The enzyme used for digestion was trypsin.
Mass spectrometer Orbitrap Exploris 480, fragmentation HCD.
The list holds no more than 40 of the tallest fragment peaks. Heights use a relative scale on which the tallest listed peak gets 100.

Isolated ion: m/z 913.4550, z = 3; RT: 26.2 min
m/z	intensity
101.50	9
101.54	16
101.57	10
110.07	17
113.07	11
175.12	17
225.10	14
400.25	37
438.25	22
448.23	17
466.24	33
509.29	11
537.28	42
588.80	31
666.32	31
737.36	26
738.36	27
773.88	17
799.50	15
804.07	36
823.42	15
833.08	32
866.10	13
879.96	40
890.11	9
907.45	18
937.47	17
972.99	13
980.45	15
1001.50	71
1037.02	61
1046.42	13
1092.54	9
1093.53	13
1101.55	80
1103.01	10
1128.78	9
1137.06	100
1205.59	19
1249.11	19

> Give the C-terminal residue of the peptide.
Arginine [R].

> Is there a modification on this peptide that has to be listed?
No, nothing to report.

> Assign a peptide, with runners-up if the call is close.
AAVSHAEAGADIVAPSDMMDGRVQAIR, 0.99

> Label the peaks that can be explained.
110.07	imm(H)
175.12	y1
225.10	internal-SH
400.25	y7(2+)
438.25	a5
448.23	b5-H2O
466.24	b5
509.29	a6
537.28	b6
588.80	y10(2+)
666.32	b7
737.36	b8
738.36	y13(2+)
773.88	y14(2+)
799.50	y7
823.42	y15(2+)
833.08	y24(3+)
866.10	y25(3+)
879.96	y16(2+)
907.45	precursor-H2O(3+)
937.47	y17(2+)
972.99	y18(2+)
980.45	b11
1001.50	y19(2+)
1037.02	y20(2+)
1092.54	y21-H2O(2+)
1093.53	b12
1101.55	y21(2+)
1137.06	y22(2+)
1205.59	y23(2+)
1249.11	y24(2+)